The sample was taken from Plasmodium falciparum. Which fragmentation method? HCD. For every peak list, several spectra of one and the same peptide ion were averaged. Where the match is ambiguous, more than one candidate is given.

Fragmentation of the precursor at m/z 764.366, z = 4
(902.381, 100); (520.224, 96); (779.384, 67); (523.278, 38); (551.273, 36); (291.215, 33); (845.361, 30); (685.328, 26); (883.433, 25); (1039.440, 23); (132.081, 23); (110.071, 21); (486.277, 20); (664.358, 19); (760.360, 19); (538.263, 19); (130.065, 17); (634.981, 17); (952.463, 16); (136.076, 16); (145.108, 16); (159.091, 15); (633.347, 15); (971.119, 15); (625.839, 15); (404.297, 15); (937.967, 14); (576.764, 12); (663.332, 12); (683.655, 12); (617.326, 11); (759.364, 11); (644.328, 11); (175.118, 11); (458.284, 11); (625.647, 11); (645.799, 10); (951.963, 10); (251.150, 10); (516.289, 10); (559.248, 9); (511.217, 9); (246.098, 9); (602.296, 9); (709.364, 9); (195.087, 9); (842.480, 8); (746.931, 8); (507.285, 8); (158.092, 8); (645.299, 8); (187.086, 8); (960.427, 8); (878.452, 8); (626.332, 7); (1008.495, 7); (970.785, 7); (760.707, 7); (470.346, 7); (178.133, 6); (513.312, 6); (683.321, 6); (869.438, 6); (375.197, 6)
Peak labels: 175.118 (y1 +R); 375.197 (y3 +AE); 538.263 (y4 +Y); 685.328 (y5 +F); 845.361 (y6 +C[+57.0215]); 902.381 (y7 +G); 1039.440 (y8 +H); 520.224 (y8²⁺); 576.764 (y9²⁺ +L); 645.299 (y10²⁺ +H); 602.296 (y13³⁺ +K[+144.1021]NE); 683.321 (y15³⁺ +NE); 759.364 (y17³⁺ +VE); 551.273 (b3 +[+144.1021]-YGW); 664.358 (b4 +L); 779.384 (b5 +D); 878.452 (b6 +V); 883.433 (b12²⁺); 951.963 (b13²⁺ +H); 634.981 (b13³⁺); 158.092 (y1-NH3); 511.217 (y8-H2O²⁺); 523.278 (a3); 195.087 (HG internal); 251.150 (HL internal); 516.289 (NEK[+144.1021] internal); 110.071 (imm. H); 136.076 (imm. Y); 159.091 (imm. W); 145.108 (cleaved tag); 645.799 (y10²⁺+i); 683.655 (y15³⁺+i); 952.463 (b13²⁺+i)
ID: [+144.1021]-YGWLDVENEK[+144.1021]NEHLHGC[+57.0215]FYAER
Certainty: very strong, 99%
Modified residues: an iTRAQ 4-plex tag on the N-terminus, an iTRAQ 4-plex tag on K10 and carbamidomethylation on C17
Formula: C131[13C]6H196N36[15N]2O40S
Order not fixed by the main ion series: Y1-W3, N8-E9, K10-E12, A20-E21